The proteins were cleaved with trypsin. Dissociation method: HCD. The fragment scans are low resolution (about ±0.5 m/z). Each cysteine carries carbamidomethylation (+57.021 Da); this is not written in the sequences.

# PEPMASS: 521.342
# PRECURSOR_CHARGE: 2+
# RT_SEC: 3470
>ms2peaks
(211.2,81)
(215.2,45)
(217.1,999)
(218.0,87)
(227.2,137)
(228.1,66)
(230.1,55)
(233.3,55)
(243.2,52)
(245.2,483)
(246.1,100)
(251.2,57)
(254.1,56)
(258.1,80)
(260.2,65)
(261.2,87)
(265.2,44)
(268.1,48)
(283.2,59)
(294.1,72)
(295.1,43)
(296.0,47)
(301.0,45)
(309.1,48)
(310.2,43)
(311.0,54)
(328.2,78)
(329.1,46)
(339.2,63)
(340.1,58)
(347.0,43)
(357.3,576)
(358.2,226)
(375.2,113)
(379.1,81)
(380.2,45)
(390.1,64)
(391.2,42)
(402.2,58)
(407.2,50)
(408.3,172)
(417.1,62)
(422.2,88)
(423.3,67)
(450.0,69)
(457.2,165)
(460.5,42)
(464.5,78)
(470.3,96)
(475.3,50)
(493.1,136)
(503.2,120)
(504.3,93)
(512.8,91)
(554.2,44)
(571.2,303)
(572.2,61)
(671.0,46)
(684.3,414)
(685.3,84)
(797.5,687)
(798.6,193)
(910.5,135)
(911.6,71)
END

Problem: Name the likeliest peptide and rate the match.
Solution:
1) MLLITLPIK | very high

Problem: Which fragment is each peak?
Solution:
mz,ion
260.2,y2 +IK
357.3,y3 +P
470.3,y4 +L
571.2,y5 +T
684.3,y6 +I
797.5,y7 +L
910.5,y8 +L
245.2,b2 +ML
243.2,y2-NH3
339.2,y3-H2O
227.2,b2-H2O
217.1,a2
798.6,y7 iso1
911.6,y8 iso1